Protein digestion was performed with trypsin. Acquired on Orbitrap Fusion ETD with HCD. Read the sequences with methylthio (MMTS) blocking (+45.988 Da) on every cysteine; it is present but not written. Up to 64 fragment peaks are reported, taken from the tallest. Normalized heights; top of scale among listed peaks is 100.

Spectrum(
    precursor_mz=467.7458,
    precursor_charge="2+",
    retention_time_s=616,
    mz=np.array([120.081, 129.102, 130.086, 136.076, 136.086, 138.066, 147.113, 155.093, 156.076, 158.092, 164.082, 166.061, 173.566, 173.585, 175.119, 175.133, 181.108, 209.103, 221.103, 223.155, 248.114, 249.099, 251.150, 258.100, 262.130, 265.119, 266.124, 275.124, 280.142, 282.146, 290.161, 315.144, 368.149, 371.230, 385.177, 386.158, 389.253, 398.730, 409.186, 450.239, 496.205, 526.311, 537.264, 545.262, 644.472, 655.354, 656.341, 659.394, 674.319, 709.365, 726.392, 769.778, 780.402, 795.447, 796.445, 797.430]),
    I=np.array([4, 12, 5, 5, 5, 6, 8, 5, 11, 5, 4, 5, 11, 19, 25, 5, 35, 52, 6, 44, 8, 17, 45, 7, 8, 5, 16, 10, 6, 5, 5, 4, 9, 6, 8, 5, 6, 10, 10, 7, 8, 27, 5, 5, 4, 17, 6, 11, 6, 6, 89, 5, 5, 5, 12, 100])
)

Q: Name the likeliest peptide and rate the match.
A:
1. HAAEHTLR, high

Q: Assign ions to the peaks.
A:
158.092	y1-NH3
175.119	y1
181.108	a2
209.103	b2
262.130	b3-H2O
280.142	b3
315.144	b6-H2O^2+
389.253	y3
409.186	b4
526.311	y4
655.354	y5
709.365	y6-NH3
726.392	y6
780.402	y7-NH3
797.430	y7

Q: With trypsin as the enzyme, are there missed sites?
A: None present.